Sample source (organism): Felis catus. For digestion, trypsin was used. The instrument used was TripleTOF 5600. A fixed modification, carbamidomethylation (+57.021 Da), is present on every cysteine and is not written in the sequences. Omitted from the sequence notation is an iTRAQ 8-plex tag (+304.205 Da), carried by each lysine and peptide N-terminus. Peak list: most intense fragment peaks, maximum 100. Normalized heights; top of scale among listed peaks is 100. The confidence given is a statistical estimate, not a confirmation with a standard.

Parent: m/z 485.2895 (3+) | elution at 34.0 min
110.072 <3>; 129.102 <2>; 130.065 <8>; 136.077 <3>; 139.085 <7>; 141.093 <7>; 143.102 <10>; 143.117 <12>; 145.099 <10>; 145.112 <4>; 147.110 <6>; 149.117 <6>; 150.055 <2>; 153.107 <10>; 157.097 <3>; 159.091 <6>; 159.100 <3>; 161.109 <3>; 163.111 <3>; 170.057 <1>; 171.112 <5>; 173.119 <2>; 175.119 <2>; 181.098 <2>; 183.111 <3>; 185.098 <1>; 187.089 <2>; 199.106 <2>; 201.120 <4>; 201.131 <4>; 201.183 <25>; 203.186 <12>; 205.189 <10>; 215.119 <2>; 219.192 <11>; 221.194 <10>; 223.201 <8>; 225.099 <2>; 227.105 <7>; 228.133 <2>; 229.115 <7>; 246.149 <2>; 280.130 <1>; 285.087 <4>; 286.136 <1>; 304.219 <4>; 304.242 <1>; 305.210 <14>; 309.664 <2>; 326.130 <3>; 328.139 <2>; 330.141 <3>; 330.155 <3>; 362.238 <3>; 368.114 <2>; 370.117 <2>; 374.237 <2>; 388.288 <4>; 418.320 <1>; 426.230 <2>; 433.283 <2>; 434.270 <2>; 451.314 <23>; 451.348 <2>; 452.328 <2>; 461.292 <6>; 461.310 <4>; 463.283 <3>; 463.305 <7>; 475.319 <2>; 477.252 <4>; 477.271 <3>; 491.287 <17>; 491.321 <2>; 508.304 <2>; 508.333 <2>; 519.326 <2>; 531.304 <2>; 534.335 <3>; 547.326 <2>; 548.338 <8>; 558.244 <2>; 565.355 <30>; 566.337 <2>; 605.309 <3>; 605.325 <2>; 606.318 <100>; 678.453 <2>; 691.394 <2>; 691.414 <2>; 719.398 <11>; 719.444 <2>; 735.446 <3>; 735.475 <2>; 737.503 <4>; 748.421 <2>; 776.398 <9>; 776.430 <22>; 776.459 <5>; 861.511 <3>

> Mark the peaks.
451.314	y1
565.355	y2
678.453	y3
735.475	y4
491.287	b1
606.318	b2
719.398	b3
776.430	b4
548.338	y2-NH3
463.305	a1
691.414	a3
748.421	a4
159.091	W immonium
305.210	whole tag

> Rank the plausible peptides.
WDLGLNK
Match confidence: 99%

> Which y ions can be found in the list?
y1, y2, y3 and y4.

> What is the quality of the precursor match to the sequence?
Calculated m/z 485.2923 implies an error of -5.7 ppm.

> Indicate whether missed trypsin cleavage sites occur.
Zero missed sites.

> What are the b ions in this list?
b1, b2, b3 and b4.